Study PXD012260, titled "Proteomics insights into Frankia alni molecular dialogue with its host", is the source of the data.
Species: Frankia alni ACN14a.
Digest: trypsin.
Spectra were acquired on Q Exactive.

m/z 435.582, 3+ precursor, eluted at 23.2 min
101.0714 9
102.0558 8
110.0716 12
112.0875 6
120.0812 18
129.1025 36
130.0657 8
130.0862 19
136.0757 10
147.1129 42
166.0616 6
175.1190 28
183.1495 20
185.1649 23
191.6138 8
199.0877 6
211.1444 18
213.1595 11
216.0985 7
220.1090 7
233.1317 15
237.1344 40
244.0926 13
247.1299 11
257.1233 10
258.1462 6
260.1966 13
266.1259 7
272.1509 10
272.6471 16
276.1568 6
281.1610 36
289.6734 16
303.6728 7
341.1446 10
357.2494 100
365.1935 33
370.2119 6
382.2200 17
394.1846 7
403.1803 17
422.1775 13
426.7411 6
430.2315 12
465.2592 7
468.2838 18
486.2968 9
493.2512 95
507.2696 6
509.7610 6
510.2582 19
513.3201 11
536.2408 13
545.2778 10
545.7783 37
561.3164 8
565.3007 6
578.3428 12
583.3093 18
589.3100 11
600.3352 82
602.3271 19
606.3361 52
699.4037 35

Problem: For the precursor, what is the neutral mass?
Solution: Neutral mass: 1303.724 Da; formula: (m/z − 1.00728) × 3.

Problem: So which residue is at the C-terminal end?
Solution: Lysine [K].

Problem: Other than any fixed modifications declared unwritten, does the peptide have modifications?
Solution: No modifications to list.

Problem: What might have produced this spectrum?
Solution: VHQQLVNEPLK
Conf.: secure
Also possible: n/a

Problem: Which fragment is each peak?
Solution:
147.1129	y1 +K
260.1966	y2 +L
357.2494	y3 +P
486.2968	y4 +E
600.3352	y5 +N
699.4037	y6 +V
237.1344	b2 +VH
365.1935	b3 +Q
493.2512	b4 +Q
247.1299	b4^2
606.3361	b5 +L
303.6728	b5^2
129.1025	y1-H2O
130.0862	y1-NH3
468.2838	y4-H2O
583.3093	y5-NH3
589.3100	b5-NH3
465.2592	a4
578.3428	a5
183.1495	internal PL-CO
185.1649	internal LV-CO
211.1444	internal PL
213.1595	internal LV
216.0985	internal NE-CO
244.0926	internal NE
257.1233	internal QQ
266.1259	internal HQ
341.1446	internal NEP
394.1846	internal HQQ
507.2696	internal HQQL
101.0714	imm Q
102.0558	imm E
110.0716	imm H